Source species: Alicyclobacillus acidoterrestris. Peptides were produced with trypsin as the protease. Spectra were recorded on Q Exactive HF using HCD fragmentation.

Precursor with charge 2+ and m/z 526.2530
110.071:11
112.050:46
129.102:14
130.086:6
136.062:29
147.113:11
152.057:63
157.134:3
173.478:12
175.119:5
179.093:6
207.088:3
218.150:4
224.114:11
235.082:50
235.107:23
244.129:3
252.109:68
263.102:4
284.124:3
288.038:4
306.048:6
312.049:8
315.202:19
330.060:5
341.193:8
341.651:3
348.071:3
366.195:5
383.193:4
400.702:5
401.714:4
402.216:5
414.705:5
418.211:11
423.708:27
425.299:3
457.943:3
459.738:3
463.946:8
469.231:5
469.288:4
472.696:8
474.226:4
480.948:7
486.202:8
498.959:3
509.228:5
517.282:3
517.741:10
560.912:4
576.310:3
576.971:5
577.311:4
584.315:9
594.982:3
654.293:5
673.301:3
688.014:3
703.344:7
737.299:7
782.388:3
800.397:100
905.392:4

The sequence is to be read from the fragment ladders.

The precursor appears at m/z 526.2530 with charge 2+; its neutral mass is 1050.491 Da.

In the y series, reading runs from the C-terminus and begins at water plus a proton (19.018):
y1 147.113: +128.095 = K
y2 218.150: +71.037 = A
y3 315.202: +97.052 = P
y4 418.211: +103.009 = C
y5 517.282: +99.071 = V
y(n) 703.344: +186.062 = a gap that could be W, or A + D, or E + G
y(n) 800.397: +97.053 = P
The last y ion falls 251.10 short of MH+, which corresponds to a gap that could be H + N

b series, reading in from the N-terminus, initial value a proton (1.007):
b2 252.109: +251.102 = a gap that could be H + N
b(n) 737.299: +485.190 = a gap, not read here
b(n) 905.392: +168.093 = a gap that could be A + P
Taking water and the last b ion from MH+ leaves 128.10 = K

Combined: <251.102>P<186.062>VCPAK. These steps give only the mass of each gap.

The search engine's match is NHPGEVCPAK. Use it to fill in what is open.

The gap of 251.102 is NH, calculated 251.102.
The gap of 186.062 is GE, calculated 186.064.
The whole peptide comes to 1050.492 Da, against 1050.491 measured.

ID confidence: firm, 99%
Labelled peaks: y1 (147.113), y2 (218.150), y3 (315.202), y4 (418.211), y5 (517.282), y7 (703.344), y8 (800.397), y8^2 (400.702), y9^2 (469.231), b2 (252.109), b7 (737.299), b9 (905.392), y1-18 (129.102), y1-17 (130.086), y8-18 (782.388), b2-17 (235.082), a2 (224.114), parent-17^2 (517.741), internal PGE (284.124), internal PGEV (383.193), internal PGEVC (486.202), imm H (110.071)